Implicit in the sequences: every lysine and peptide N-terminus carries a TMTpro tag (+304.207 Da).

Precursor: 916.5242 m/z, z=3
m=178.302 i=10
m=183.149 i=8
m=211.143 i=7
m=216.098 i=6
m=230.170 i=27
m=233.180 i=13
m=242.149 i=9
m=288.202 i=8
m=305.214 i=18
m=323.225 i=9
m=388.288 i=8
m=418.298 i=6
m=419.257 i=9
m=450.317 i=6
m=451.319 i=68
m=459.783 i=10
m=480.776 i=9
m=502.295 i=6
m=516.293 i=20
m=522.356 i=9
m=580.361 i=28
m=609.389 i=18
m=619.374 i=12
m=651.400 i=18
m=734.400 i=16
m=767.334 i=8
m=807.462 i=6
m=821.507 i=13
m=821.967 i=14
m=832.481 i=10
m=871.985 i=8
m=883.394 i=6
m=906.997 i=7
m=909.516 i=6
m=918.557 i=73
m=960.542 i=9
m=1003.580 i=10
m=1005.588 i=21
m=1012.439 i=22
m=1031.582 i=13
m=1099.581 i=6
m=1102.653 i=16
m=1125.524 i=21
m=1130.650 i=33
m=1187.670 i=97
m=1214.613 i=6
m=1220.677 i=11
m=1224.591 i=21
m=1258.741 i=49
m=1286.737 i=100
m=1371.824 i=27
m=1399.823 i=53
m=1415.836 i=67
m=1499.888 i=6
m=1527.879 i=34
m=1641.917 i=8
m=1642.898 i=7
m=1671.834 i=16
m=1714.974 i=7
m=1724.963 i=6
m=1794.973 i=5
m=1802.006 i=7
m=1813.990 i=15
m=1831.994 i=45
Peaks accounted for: 183.149 internal PL-CO | 211.143 internal PL | 216.098 internal NT | 242.149 internal IQ | 305.214 whole tag | 451.319 y1 | 459.783 y6²⁺ | 480.776 b5²⁺ | 516.293 b6²⁺ | 580.361 y2 | 651.400 y3 | 821.507 y5 | 832.481 b4 | 871.985 b13²⁺ | 906.997 b14-NH3²⁺ | 918.557 y6 | 960.542 b5 | 1003.580 a6 | 1005.588 y7 | 1031.582 b6 | 1102.653 a7 | 1130.650 b7 | 1187.670 b8 | 1220.677 y9 | 1258.741 a9 | 1286.737 b9 | 1371.824 a10 | 1399.823 b10 | 1499.888 a11 | 1527.879 b11 | 1641.917 b12 | 1724.963 b13-H2O
Candidates:
- RLEEQAVGVIQNTSPLGAEK (prob. 99%)
Chemical formula: C107[13C]14H205N29[15N]4O38
Error: +1.2 ppm
Matched intensity: 65%
From protein: Nesprin-3 (Syne3, Q4FZC9)
Protein's organism: Mus musculus

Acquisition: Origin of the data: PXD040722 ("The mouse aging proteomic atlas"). Sample from Mus musculus. The sample: strain: C57BL/6J; genotype: wild type; mixed in run: ages 6, 15, 24 and 30 months. Enzyme used for proteolysis: trypsin. Acquisition was done on Orbitrap Fusion Lumos.